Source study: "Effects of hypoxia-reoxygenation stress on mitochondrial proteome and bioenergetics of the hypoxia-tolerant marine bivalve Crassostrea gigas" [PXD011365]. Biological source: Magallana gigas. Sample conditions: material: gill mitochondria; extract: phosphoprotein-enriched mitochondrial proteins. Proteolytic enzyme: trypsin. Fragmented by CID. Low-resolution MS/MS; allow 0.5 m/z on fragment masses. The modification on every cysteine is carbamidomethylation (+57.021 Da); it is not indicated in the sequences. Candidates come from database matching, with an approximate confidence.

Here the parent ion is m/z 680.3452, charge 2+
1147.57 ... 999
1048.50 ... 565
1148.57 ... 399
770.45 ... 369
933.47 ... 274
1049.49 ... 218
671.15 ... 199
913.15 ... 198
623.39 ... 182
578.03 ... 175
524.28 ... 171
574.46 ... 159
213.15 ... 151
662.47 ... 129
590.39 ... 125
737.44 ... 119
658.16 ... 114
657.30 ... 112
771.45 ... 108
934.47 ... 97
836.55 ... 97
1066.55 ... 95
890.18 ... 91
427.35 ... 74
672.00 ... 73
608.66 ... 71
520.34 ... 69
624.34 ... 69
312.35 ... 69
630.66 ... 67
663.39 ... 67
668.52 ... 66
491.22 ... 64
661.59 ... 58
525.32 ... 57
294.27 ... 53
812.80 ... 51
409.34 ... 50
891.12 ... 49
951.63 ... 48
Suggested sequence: VLVDYFVDDFK
Match probability: 99%
Modified residues: none | Formula: C66H94N12O19 | Monoisotopic mass: 1358.6758 Da | Cleavages seen: 8 of 10 | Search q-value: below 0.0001 | Neutral mass: 1358.676 Da | Order not shown by the fragments: V1-L2, F10-K11
Annotated peaks: y4 at 524.28; y5 +V at 623.39; y6 +F at 770.45; y7 +Y at 933.47; y8 +D at 1048.50; y9 +V at 1147.57; y9^2+ at 574.46; b2 +VL at 213.15; b4 +VD at 427.35; b5 +Y at 590.39; b6 +F at 737.44; b7 +V at 836.55; b8 +D at 951.63; b9 +D at 1066.55; p-18^2+ at 671.15; y4 M+1 at 525.32; y5 M+1 at 624.34; y6 M+1 at 771.45; y7 M+1 at 934.47; y8 M+1 at 1049.49; y9 M+1 at 1148.57